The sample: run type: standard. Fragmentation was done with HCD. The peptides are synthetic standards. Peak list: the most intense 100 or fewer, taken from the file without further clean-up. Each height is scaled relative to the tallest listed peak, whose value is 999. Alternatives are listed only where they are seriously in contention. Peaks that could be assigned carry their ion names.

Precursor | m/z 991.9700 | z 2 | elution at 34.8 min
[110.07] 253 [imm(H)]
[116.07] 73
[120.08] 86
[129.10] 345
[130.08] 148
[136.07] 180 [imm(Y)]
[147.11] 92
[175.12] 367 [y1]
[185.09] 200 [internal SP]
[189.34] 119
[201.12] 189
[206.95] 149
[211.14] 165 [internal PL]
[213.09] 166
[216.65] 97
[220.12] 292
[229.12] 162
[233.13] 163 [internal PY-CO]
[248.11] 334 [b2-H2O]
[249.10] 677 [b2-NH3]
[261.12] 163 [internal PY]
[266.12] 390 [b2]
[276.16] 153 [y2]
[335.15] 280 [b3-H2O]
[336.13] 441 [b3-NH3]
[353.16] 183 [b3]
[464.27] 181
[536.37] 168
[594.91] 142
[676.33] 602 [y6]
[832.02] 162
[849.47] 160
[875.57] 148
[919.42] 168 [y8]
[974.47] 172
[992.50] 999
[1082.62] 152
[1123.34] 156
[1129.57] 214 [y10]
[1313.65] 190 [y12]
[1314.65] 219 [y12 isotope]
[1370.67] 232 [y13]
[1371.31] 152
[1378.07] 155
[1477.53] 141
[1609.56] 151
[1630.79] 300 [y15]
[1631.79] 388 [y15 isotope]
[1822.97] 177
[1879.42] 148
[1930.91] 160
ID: QHSPYGPSPLGWPSSETR
Assignment confidence: high
Next best: none close
Modified residues: none
Elemental formula: C88H127N25O28
Bond coverage: 9 of 17
Measured neutral mass: 1981.925 Da
Order not shown by the fragments: Q1-H2, P4-Y5, P7-S8, P9-L10, G11-W12, P13-E16